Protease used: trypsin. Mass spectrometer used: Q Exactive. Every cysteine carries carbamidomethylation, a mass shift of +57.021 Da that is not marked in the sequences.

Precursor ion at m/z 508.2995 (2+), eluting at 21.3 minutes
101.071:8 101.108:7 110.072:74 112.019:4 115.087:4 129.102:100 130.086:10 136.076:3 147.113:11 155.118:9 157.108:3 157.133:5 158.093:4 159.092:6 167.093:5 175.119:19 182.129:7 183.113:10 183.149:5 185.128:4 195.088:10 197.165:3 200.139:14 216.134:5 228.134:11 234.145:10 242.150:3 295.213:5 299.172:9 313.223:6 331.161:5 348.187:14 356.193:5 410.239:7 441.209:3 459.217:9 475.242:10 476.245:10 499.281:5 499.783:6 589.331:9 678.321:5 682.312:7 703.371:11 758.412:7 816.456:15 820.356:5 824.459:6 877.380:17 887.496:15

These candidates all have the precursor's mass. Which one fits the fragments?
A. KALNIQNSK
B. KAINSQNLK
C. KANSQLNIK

A

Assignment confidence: near certain
Fragment annotation:
* 101.071 = Q immonium
* 101.108 = a1
* 129.102 = y1-H2O
* 130.086 = y1-NH3
* 147.113 = y1
* 182.129 = b2-H2O
* 183.113 = b2-NH3
* 200.139 = b2
* 216.134 = y2-H2O
* 234.145 = y2
* 295.213 = b3-H2O
* 299.172 = internal ALN
* 313.223 = b3
* 331.161 = y3-NH3
* 348.187 = y3
* 356.193 = internal NIQ
* 410.239 = b4-NH3
* 459.217 = y4-NH3
* 476.245 = y4
* 499.783 = precursor-NH3++
* 589.331 = y5
* 703.371 = y6
* 816.456 = y7
* 887.496 = y8